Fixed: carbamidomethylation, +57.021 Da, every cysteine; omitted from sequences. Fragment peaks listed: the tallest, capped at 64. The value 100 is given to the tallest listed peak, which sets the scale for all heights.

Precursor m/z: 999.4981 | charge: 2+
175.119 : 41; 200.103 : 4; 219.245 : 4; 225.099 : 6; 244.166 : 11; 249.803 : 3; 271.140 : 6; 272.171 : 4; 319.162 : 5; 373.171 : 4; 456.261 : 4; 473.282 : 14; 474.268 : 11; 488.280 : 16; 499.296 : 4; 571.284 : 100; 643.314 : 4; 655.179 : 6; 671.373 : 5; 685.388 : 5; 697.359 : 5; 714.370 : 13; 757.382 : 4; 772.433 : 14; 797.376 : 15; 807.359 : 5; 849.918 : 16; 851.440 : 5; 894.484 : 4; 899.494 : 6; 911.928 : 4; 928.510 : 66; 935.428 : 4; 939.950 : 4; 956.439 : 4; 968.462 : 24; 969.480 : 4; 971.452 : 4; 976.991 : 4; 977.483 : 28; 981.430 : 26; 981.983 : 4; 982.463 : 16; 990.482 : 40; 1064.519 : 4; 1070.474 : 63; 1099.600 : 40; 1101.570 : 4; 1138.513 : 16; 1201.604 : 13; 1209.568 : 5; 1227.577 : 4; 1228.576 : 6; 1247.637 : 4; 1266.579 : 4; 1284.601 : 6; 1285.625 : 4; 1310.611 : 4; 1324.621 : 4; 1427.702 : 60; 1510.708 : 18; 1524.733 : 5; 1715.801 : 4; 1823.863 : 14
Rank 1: LGERDPETGDLTPEAIER
Confidence: 0.90
Modified residues: none; Calculated mass: 1996.9702 Da; Mass error: +5.7 ppm; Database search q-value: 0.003; Measured neutral mass: 1996.982 Da; Residues whose order the peaks leave open: L1-E3, P6-E7, T8-D10, L11-T12, P13-E14, A15-E17
Peak annotations: 175.119: y1, 456.261: b4, 488.280: y4, 571.284: b5, 697.359: y6-NH3, 714.370: y6, 797.376: b7, 849.918: y15(2+), 928.510: y8, 990.482: prec-H2O(2+), 1070.474: b10, 1201.604: y11, 1266.579: b12-H2O, 1284.601: b12, 1427.702: y13, 1510.708: b14, 1524.733: y14-H2O, 1823.863: b17

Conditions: Peptides were generated by digestion with trypsin. Fragmentation by HCD; spectra measured on Q Exactive.